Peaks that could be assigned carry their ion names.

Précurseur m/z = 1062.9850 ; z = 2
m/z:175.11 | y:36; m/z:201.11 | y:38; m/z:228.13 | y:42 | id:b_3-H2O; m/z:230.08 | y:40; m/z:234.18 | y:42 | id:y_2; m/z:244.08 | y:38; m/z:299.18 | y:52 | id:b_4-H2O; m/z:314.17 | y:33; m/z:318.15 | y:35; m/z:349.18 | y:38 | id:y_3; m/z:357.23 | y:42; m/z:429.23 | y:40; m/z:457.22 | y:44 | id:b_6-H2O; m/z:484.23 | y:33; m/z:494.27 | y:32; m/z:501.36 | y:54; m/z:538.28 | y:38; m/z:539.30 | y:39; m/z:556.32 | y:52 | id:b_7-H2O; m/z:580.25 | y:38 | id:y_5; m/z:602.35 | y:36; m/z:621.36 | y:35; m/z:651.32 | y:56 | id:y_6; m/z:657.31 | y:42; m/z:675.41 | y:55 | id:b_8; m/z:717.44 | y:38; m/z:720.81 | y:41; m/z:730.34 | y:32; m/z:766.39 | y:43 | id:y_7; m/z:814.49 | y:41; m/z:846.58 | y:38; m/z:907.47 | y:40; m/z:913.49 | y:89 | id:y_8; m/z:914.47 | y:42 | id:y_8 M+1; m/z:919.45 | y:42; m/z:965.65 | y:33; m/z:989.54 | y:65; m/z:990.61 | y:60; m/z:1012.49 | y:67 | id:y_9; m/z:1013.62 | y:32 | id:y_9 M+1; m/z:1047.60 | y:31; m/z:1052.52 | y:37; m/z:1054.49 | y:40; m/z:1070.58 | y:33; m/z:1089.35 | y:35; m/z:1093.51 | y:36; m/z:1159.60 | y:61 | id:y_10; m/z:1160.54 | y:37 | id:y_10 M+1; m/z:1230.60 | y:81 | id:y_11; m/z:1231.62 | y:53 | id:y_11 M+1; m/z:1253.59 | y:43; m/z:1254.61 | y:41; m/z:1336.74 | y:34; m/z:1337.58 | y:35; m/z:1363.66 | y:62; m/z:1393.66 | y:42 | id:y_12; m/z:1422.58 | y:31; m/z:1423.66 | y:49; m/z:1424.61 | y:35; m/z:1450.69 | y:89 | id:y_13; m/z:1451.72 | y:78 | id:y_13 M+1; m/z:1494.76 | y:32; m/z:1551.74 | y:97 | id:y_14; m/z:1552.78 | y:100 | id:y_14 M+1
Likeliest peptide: GSTATGVTGYAFVFDAC[+57.0215]ADSK [very strong, 99%]
Modifications: carbamidomethylation on C17
Calculated mass: 2123.9470 Da
Mass error: +4.0 ppm
Matched intensity: 45%

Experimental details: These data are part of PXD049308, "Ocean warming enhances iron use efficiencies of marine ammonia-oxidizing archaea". Taxon: Nitrosopumilus maritimus SCM1. enzyme=trypsin. Instrument for these spectra: Orbitrap Fusion. Fragment m/z values are accurate only to about 0.5.